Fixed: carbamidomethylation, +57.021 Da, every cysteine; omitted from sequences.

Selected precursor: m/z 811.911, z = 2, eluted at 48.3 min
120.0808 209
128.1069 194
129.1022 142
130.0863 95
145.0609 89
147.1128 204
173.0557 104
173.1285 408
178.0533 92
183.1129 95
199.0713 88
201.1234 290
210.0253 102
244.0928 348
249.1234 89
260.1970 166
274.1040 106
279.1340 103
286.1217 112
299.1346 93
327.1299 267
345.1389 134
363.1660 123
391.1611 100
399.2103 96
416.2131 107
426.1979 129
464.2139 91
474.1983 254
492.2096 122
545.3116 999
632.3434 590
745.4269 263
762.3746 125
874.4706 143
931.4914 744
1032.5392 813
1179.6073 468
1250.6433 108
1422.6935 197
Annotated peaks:
ion	m/z
y5	545.3116
y10	1032.5392
y9	931.4914
y6	632.3434
y11	1179.6073
a2	173.1285
internal N[+0.9840]GA	244.0928
b2	201.1234
y7	745.4269
immonium F	120.0808
y1	147.1128
y14	1422.6935
y2	260.1970
y8	874.4706
y1-H2O	129.1022
internal TN[+0.9840]GA	345.1389
b5-H2O	426.1979
y15(2+)	762.3746
internal PGM	286.1217
y12	1250.6433
internal TN[+0.9840]G	274.1040
internal N[+0.9840]G	173.0557
internal N[+0.9840]GAF	391.1611
y1-NH3	130.0863
b2-H2O	183.1129
internal FT	249.1234
internal N[+0.9840]G-CO	145.0609
Candidate: VTN[+0.9840]GAFTGEISPGMIK
Match confidence: 0.98
PTMs: deamidation on N3 | Explained intensity: 81% | Protein's organism: Homo sapiens | Measured neutral mass: 1621.807 Da

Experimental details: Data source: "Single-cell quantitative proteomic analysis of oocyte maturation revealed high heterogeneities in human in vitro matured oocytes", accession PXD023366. The sample was obtained from Homo sapiens. Experimental condition: material: oocyte (single cell); time: metaphase II; treatment: in vitro maturation. The proteins underwent trypsin digestion. MS instrument: Q Exactive HF | fragmentation: HCD.